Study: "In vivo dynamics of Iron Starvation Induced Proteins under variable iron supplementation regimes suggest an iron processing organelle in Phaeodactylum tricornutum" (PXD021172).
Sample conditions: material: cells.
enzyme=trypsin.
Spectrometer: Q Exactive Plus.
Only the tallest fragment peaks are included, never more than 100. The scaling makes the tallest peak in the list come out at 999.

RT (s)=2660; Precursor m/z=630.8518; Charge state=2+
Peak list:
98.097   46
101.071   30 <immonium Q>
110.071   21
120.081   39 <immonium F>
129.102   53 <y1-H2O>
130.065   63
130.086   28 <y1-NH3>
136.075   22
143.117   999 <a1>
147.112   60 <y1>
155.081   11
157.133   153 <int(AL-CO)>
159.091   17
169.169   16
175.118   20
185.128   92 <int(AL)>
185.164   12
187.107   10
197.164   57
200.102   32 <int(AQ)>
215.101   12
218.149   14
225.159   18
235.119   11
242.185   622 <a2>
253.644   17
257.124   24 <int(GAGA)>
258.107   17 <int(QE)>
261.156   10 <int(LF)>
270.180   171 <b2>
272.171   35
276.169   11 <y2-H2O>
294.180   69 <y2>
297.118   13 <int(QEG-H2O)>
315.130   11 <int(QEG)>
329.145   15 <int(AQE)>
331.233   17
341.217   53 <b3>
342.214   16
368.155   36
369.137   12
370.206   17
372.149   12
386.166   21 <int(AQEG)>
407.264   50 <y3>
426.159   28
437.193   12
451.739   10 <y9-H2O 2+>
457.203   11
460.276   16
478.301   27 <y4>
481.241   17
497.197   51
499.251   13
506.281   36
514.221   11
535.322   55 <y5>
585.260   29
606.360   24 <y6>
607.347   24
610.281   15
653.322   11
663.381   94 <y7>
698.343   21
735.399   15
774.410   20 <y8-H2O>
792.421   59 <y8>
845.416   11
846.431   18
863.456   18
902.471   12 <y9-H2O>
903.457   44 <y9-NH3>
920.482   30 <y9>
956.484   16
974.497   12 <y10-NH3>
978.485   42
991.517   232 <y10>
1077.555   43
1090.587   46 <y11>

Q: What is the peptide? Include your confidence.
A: (+57.02)-IVAQEGAGALFK (prob. 85%)